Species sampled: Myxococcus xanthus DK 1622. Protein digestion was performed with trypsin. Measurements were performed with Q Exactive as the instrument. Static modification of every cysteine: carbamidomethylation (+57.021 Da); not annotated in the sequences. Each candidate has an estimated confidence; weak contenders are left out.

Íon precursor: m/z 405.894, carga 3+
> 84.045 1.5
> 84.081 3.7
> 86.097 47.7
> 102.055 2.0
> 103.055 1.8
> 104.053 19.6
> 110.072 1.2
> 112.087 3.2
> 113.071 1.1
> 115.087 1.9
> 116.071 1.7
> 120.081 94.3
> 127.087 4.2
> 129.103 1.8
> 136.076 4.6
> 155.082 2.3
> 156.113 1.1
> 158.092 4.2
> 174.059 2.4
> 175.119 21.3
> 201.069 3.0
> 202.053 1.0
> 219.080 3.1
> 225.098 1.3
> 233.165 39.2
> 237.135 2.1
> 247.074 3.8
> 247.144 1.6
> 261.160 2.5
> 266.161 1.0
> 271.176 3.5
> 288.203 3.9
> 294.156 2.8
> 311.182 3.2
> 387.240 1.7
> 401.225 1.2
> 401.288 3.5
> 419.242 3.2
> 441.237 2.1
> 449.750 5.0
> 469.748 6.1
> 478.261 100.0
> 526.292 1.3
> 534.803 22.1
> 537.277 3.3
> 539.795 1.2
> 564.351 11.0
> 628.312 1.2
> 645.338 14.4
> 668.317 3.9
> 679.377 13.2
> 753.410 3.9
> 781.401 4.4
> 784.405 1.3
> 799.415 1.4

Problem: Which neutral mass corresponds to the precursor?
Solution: 1214.660 Da. Working: subtract the proton mass 1.00728 from the m/z, then multiply by 3.

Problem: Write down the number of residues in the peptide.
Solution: A total of 10 residues.

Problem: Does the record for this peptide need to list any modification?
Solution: No modification to report.

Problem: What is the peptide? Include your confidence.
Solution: FIGPRPEMLR
Probability correct: 0.99
Other possibilities: none close

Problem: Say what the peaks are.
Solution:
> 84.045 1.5 imm(E-H2O)
> 84.081 3.7 ?
> 86.097 47.7 imm(L/I)
> 102.055 2.0 imm(E)
> 103.055 1.8 ?
> 104.053 19.6 imm(M)
> 110.072 1.2 ?
> 112.087 3.2 imm(R-NH3)
> 113.071 1.1 ?
> 115.087 1.9 ?
> 116.071 1.7 ?
> 120.081 94.3 imm(F)
> 127.087 4.2 internal GP-CO
> 129.103 1.8 ?
> 136.076 4.6 ?
> 155.082 2.3 internal GP
> 156.113 1.1 ?
> 158.092 4.2 y1-NH3
> 174.059 2.4 ?
> 175.119 21.3 y1
> 201.069 3.0 ?
> 202.053 1.0 ?
> 219.080 3.1 ?
> 225.098 1.3 ?
> 233.165 39.2 a2
> 237.135 2.1 ?
> 247.074 3.8 ?
> 247.144 1.6 ?
> 261.160 2.5 b2
> 266.161 1.0 ?
> 271.176 3.5 y2-NH3
> 288.203 3.9 y2
> 294.156 2.8 ?
> 311.182 3.2 internal GPR
> 387.240 1.7 ?
> 401.225 1.2 y6^2+
> 401.288 3.5 ?
> 419.242 3.2 y3
> 441.237 2.1 y7-NH3^2+
> 449.750 5.0 y7^2+
> 469.748 6.1 y8-NH3^2+
> 478.261 100.0 y8^2+
> 526.292 1.3 y9-NH3^2+
> 534.803 22.1 y9^2+
> 537.277 3.3 ?
> 539.795 1.2 ?
> 564.351 11.0 ?
> 628.312 1.2 y5-NH3
> 645.338 14.4 y5
> 668.317 3.9 ?
> 679.377 13.2 ?
> 753.410 3.9 ?
> 781.401 4.4 ?
> 784.405 1.3 ?
> 799.415 1.4 ?

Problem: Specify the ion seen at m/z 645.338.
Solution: The signal at m/z 645.338 is annotated y5: the last 5 residues (PEMLR), charge 1+.